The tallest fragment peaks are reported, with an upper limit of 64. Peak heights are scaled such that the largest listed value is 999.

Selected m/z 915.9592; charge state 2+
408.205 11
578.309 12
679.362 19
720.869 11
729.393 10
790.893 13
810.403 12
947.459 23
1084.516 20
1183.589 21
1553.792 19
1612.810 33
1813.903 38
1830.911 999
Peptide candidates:
1. FAATGSLVHHMTGLSSSK, strong
Mods: none
Error: -3.0 ppm
Intensity explained: 94%
From protein: Polymerase delta-interacting protein 3 (Poldip3, Q8BG81)
Protein's organism: Mus musculus
Neutral mass: 1829.904 Da
Marked peaks: parent at 1830.911, y16 at 1612.810, y9 at 947.459, y11 at 1183.589, y10 at 1084.516, y7 at 679.362, y8 at 810.403, y6 at 578.309, y14^2+ at 720.869, y4 at 408.205, b8-H2O at 729.393

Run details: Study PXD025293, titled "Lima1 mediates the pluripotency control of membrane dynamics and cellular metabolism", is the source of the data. The specimen is from Mus musculus. The study examines the role of Lima1 in mouse embryos and pluripotent stem cells, including its control by the naive pluripotency circuit and its function in membrane blebbing and mitochondrial energetics. This proteomics dataset identifies potential Lima1 interactors by proximity-dependent biotinylation followed by enrichment of biotinylated peptides. Sample details: treatment: proximity-dependent biotinylation of Lima1 interactors; extract: anti-biotin antibody enrichment of biotinylated peptides. Enzyme: trypsin. Run on timsTOF Pro. Fragments with a clear isotope pattern were recalculated as singly charged ions.